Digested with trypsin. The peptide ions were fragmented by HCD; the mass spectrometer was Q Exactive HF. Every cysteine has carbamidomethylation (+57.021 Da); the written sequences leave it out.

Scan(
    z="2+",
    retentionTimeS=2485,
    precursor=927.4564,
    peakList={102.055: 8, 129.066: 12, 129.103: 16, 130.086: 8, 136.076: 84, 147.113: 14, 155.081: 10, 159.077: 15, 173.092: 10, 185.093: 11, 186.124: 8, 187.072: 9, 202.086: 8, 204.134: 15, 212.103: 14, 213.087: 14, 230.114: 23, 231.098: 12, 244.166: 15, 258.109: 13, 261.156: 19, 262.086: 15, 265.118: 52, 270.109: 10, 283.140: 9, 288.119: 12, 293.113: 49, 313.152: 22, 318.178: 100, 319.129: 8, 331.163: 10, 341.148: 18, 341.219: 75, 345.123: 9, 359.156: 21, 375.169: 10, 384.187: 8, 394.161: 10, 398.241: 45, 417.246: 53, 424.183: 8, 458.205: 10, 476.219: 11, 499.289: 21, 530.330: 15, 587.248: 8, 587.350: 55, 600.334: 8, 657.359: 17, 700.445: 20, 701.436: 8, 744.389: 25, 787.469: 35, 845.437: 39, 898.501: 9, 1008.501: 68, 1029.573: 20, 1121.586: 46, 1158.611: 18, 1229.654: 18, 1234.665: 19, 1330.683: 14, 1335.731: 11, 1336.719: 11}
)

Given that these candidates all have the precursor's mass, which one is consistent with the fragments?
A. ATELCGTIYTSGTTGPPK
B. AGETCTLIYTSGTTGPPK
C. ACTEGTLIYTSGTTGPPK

Option: B; peptide: AGETCTLIYTSGTTGPPK. Matched fragment ions of the b and y series: 12 for A, 15 for B and 13 for C.

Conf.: 0.90
Matched peaks:
102.055  E immonium
129.066  b2
129.103  y1-18
130.086  y1-17
136.076  Y immonium
147.113  y1
155.081  int. GP
159.077  int. GT
187.072  int. GE
213.087  int. ET-18
230.114  a3
231.098  int. ET
244.166  y2
258.109  b3
262.086  int. TC
265.118  int. YT
270.109  int. GET-18
288.119  int. GET
331.163  a4
341.148  b4-18
341.219  y3
359.156  b4
375.169  int. CTL
398.241  y4
476.219  int. TCTL
499.289  y5
600.334  y6
657.359  y7
744.389  y8
845.437  y9
1008.501  y10
1121.586  y11
1234.665  y12